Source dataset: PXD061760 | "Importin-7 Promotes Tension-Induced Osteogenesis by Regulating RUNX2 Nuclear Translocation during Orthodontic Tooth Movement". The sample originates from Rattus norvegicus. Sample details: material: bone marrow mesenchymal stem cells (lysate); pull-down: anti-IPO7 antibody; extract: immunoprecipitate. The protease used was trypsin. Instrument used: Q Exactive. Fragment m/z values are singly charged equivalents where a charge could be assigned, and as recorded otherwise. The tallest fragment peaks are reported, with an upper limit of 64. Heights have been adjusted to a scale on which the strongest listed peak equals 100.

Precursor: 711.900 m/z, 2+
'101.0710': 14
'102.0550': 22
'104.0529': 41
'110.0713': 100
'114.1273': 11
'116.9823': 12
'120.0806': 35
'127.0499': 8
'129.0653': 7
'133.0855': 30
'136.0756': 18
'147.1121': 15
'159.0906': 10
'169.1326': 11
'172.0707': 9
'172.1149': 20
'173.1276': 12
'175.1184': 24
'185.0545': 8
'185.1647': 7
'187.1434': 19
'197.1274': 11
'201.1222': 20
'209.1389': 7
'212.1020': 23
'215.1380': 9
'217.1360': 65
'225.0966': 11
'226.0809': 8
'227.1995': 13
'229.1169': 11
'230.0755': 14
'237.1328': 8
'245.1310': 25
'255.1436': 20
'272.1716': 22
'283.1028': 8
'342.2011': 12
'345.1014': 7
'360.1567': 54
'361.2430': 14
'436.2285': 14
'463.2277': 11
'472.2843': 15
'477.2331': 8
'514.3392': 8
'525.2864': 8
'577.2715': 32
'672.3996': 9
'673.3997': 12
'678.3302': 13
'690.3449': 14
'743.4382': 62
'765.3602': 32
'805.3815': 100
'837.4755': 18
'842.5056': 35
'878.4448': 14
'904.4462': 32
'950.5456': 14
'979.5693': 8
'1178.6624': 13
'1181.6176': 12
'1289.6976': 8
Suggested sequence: MLDILAEYLTIK
Assignment confidence: near certain
Formula: C66H111N13O19S
Calculated monoisotopic mass: 1421.7840 Da
Bond coverage: 6 of 11
Source protein: Chromodomain helicase DNA binding protein 2 (Chd2, A0A0G2KA92)
Observed mass: 1421.785 Da
Order not fixed by the main ion series: M1-L2, A6-L9, T10-I11
Assigned peaks:
147.11	y1
361.24	y3
837.48	y7
950.55	y8
1178.66	y10
245.13	b2
360.16	b3
217.14	a2
342.20	int(LDI)
477.23	int(LAEY)
102.06	imm. E
104.05	imm. M
136.08	imm. Y